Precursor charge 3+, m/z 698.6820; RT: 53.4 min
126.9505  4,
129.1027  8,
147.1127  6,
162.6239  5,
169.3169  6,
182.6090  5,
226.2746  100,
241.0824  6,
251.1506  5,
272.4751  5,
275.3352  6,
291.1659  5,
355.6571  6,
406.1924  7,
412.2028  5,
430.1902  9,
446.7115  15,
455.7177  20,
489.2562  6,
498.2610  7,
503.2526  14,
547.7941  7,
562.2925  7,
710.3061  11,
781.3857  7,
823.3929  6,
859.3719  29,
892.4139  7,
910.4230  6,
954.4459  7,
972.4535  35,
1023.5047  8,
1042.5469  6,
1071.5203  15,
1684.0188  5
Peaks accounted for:
147.1127 y_1 +K
291.1659 y_3 +SG
406.1924 y_4 +D
859.3719 y_8
430.1902 y_8++
972.4535 y_9 +I
1071.5203 y_10 +V
710.3061 b_6
355.6571 b_6++
823.3929 b_7 +L
412.2028 b_7++
910.4230 b_8 +S
455.7177 b_8++
1023.5047 b_9 +I
129.1027 y_1-H2O
954.4459 y_9-H2O
241.0824 b_2-H2O
892.4139 b_8-H2O
446.7115 b_8-H2O++
503.2526 b_9-H2O++
251.1506 int HL
Proposed sequence: [+42.0106]-SEGKEHLSIVIC[+57.0215]GHVDSGK - very high, 99%
Mods: acetylation on the N-terminus and carbamidomethylation on C12
Chemical formula: C88H144N26O31S
Calculated monoisotopic mass: 2093.0212 Da
Precursor mass error: +1.4 ppm
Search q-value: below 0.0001
Measured neutral mass: 2093.024 Da
Order not shown by the fragments: S1-H6, C12-V15, S17-G18

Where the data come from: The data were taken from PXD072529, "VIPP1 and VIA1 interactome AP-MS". The study's record names Synechocystis sp. PCC 6803 and Chlamydomonas reinhardtii. Sample details: extract: co-immunoprecipitation eluate, in-gel trypsin digest. Protein cleavage by trypsin. Fragmentation used: HCD.